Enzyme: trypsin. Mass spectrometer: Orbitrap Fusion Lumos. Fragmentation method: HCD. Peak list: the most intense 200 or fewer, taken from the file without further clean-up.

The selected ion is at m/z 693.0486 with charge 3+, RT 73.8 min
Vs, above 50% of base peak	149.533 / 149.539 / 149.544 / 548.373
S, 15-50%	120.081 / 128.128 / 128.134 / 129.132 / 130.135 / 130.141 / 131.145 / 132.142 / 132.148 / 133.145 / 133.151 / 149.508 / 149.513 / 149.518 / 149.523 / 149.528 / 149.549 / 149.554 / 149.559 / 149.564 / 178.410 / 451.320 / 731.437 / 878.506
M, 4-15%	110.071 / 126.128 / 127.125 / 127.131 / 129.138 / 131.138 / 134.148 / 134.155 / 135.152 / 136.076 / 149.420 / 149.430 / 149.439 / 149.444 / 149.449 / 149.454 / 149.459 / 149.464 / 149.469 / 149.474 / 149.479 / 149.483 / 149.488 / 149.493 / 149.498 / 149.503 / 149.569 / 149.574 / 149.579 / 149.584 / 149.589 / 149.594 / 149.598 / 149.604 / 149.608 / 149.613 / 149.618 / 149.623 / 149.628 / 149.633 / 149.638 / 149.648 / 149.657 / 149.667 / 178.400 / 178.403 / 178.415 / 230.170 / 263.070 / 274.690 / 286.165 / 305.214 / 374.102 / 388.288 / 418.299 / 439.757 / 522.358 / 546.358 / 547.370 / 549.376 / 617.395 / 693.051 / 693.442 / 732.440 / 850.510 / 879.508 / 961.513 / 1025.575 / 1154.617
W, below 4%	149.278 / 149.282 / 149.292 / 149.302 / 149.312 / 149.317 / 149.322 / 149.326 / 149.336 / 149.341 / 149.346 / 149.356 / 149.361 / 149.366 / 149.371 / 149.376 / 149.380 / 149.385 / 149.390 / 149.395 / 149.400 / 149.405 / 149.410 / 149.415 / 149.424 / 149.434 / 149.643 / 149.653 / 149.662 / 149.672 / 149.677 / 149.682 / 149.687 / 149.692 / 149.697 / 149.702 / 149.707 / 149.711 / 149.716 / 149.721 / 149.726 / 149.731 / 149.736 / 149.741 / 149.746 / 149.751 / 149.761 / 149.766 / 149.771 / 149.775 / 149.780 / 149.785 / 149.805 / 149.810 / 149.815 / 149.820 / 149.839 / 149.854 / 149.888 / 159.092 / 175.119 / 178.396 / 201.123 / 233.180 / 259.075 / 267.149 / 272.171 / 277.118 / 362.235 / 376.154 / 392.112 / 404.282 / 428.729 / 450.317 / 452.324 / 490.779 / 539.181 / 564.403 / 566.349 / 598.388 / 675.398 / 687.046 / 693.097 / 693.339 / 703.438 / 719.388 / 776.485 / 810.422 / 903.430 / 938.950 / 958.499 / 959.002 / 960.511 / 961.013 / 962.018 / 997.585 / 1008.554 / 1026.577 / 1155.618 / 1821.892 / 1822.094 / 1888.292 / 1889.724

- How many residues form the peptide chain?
  12 residues long.

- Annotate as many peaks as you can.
  imm. F (120.08), reporter ion (126.13), reporter ion (127.13), reporter ion (127.13), reporter ion (128.13), reporter ion (128.13), reporter ion (129.13), reporter ion (129.14), reporter ion (130.14), reporter ion (130.14), reporter ion (131.14), reporter ion (131.15), reporter ion (132.14), reporter ion (132.15), reporter ion (133.15), reporter ion (133.15), reporter ion (134.15), reporter ion (134.16), reporter ion (135.15), y2 2+ (274.69), intact tag (305.21), b1 (418.30), y1 (451.32), y1 iso1 (452.32), b2 (546.36), y2 (548.37), y2 iso1 (549.38), b3 (617.40), precursor-H2O 3+ (687.05), precursor 3+ (693.05), a4 (703.44), b4 (731.44), b4 iso1 (732.44), y4 (776.49), a5 (850.51), b5 (878.51), b5 iso1 (879.51), a6 (997.59), b6-NH3 (1008.55), b6 (1025.58), b6 iso1 (1026.58), b7 (1154.62), b7 iso1 (1155.62)

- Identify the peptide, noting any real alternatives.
  (+304.21)-LQANFFEM(+15.99)DIPK(+304.21)
Estimated probability: 99%
Close rivals: none in contention

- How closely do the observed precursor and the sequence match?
  The m/z should be 693.0476 in theory, so the error is +1.4 ppm.